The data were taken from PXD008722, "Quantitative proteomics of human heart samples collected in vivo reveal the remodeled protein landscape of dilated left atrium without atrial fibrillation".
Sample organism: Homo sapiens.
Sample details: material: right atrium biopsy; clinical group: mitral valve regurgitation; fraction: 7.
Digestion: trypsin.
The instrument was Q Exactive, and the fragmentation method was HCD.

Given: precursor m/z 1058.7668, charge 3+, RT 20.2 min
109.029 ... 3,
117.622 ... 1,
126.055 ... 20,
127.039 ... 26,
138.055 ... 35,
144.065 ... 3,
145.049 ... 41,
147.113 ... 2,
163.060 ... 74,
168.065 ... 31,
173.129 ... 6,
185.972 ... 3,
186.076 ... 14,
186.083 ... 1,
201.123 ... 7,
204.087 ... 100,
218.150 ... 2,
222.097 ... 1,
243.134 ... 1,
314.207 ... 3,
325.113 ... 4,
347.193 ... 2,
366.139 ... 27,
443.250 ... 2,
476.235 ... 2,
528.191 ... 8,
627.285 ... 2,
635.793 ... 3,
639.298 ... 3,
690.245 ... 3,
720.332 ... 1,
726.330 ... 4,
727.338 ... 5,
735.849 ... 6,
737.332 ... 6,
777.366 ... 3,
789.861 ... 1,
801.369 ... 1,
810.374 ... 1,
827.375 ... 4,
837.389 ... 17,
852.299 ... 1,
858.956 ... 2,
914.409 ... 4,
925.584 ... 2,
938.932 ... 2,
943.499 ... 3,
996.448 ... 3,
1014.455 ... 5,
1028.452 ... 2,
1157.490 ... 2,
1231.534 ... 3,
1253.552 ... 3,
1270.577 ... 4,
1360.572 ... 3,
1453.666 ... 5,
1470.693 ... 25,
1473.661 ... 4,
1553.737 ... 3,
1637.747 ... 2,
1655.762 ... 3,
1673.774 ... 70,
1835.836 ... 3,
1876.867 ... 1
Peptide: TVLEN(HexNAc2Hex8)STSYEEAK selected as M+1
Est. probability: 90%
Other possibilities: none
Modified residues: an N-glycan of composition HexNAc2Hex8 on N5 | Elemental formula: C126H205N17O76 | Monoisotopic mass: 3172.2699 Da | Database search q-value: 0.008 | Neutral mass: 3173.279 Da (M+1 peak) | Order not fixed by the main ion series: T1-V2
Peaks accounted for:
204.087 → HexNAc
1673.774 → Y1
138.055 → HexNAc fragment
168.065 → HexNAc-2H2O
366.139 → HexHexNAc
1470.693 → Y0
837.389 → Y1 2+
186.076 → HexNAc-H2O
528.191 → Hex2HexNAc
201.123 → b2
735.849 → Y0 2+
173.129 → a2
727.338 → y6 isotope
914.409 → y8
827.375 → y7
726.330 → y6
1270.577 → y11
314.207 → b3
144.065 → HexNAc fragment
1253.552 → b11
635.793 → y11 2+
639.298 → y5
938.932 → Y2 2+
1028.452 → y9
443.250 → b4
218.150 → y2
476.235 → y4
627.285 → y11-NH3 2+
347.193 → y3
1157.490 → y10
147.113 → y1
243.134 → internal LE
1876.867 → Y2